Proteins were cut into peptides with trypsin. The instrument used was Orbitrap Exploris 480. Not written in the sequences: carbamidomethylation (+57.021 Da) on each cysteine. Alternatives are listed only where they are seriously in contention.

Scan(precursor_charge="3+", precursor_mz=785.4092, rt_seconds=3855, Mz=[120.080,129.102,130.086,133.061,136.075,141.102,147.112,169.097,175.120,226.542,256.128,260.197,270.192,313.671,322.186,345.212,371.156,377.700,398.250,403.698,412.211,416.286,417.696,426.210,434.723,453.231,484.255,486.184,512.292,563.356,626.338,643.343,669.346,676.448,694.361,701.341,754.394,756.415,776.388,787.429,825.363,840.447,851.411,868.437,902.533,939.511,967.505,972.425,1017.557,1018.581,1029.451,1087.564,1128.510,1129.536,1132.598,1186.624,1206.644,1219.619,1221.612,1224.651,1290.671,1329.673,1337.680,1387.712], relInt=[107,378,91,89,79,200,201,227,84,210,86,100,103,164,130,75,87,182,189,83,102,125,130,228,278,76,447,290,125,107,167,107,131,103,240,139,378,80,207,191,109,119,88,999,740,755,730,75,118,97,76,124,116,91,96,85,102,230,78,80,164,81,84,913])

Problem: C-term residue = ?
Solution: Residue: lysine (K).

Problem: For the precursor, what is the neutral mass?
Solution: The expression (m/z − 1.00728) × 3 evaluates to 2353.206 Da.

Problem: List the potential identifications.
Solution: RLQNNQNVPASDDPELFGVIK (almost certain, 99%)

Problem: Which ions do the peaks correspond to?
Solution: 120.080 is imm F; 129.102 is y1-H2O; 130.086 is y1-NH3; 141.102 is int(PA-CO); 147.112 is y1; 169.097 is int(PA); 256.128 is int(PAS); 260.197 is y2; 270.192 is b2; 313.671 is b5^2; 371.156 is int(PASD); 377.700 is b6^2; 398.250 is b3; 416.286 is y4; 426.210 is b7-NH3^2; 434.723 is b7^2; 484.255 is b8^2; 486.184 is int(PASDD); 512.292 is b4; 563.356 is y5; 626.338 is b5; 643.343 is int(PELFGV); 694.361 is y13^2; 754.394 is b6; 840.447 is a7; 851.411 is b7-NH3; 868.437 is b7; 902.533 is y8; 939.511 is a8; 967.505 is b8; 1017.557 is y9; 1132.598 is y10; 1219.619 is y11; 1387.712 is y13

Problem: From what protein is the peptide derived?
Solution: CRISPR system single-strand-specific deoxyribonuclease Cas10/Csm1 (subtype III-A) (Ferpe_1554, H9UDM8), residues 272 to 292.

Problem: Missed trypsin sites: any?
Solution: 1 altogether: after R1.

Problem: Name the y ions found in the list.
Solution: y1, y2, y4, y5, y8, y9, y10, y11 and y13.

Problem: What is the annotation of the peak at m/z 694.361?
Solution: It is y13^2 at m/z 694.361: the last 13 residues (PASDDPELFGVIK), charge 2+.